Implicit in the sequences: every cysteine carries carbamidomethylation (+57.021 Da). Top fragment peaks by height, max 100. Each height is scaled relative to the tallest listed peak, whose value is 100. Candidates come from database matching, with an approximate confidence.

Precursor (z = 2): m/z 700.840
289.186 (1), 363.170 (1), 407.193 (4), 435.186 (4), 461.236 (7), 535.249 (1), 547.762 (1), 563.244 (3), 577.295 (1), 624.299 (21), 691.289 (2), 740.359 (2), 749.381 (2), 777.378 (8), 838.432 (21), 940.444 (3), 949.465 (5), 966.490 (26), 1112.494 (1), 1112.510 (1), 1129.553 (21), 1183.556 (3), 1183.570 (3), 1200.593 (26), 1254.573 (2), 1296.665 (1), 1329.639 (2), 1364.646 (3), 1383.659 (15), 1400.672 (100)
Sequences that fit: {"AEAYQK[+86.0368]YGDAAK": "90%"}
Calculated monoisotopic mass: 1399.6620 Da
Intensity explained: 91%
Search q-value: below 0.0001
Protein match: Flotillin-2 (Flot2, Q60634)
Position in protein: 345-356
Organism: Mus musculus
Order taken from the database: G8-D9
Peak identities:
y(3) +AAK: 289.186
y(5) +GD: 461.236
y(6) +Y: 624.299
y(7) +K[+86.0368]: 838.432
y(8) +Q: 966.490
y(9) +Y: 1129.553
y(10) +A: 1200.593
y(11) +E: 1329.639
b(4): 435.186
b(5) +Q: 563.244
b(6) +K[+86.0368]: 777.378
b(7) +Y: 940.444
b(9) +GD: 1112.494
b(11) +AA: 1254.573
y(8)-NH3: 949.465
y(10)-NH3: 1183.570
a(4): 407.193
a(5): 535.249
a(6): 749.381
precursor: 1400.672
AYQ internal: 363.170
AYQK[+86.0368] internal: 577.295

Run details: The sample was obtained from Mus musculus. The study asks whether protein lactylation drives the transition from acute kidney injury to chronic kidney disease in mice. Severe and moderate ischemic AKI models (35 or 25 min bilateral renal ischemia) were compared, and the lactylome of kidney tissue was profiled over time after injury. The proteins had been digested by trypsin. Acquired on timsTOF Pro. Fragment m/z values are singly charged equivalents where a charge could be assigned, and as recorded otherwise.